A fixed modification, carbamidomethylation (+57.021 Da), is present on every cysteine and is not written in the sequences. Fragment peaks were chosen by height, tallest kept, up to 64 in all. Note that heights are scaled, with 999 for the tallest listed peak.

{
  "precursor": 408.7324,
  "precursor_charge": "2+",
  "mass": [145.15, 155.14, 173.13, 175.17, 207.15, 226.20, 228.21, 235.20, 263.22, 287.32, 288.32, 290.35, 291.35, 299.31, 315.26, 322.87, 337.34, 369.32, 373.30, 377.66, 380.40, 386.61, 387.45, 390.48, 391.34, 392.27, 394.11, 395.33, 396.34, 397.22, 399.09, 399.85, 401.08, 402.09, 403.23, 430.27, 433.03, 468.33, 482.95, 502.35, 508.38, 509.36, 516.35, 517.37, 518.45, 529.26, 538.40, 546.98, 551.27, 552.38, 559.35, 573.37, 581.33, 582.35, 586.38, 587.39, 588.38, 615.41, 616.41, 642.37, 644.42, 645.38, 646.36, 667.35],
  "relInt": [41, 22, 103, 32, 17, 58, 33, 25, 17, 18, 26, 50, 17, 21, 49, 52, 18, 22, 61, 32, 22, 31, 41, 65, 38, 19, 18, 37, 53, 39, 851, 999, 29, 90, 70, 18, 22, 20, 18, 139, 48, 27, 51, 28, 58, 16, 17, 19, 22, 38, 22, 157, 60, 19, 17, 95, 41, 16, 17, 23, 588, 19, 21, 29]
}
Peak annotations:
175.17  y1 +R
288.32  y2 +L
387.45  y3 +V
502.35  y4 +D
573.37  y5 +A
644.42  y6 +A
173.13  b2 +AT
315.26  b4 +AA
430.27  b5 +D
642.37  b7 +VL
369.32  y3-H2O
155.14  b2-H2O
226.20  b3-H2O
145.15  a2
399.85  p-H2O^2
645.38  y6 M+1
Peptide candidates:
1. ATAADVLR	99%
Formula: C34H61N11O12 | Calculated monoisotopic mass: 815.4501 Da | Precursor mass error: +0.2 ppm | Share of listed intensity explained: 49% | Bonds covered: 6 of 7 | Order taken from the database: A1-T2

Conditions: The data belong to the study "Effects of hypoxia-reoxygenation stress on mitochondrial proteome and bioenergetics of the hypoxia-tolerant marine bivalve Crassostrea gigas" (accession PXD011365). The biological material was derived from Magallana gigas. Sample details: material: gill mitochondria; extract: phosphoprotein-enriched mitochondrial proteins. Digestion protease: trypsin. Expect fragment mass errors of up to 0.5 m/z.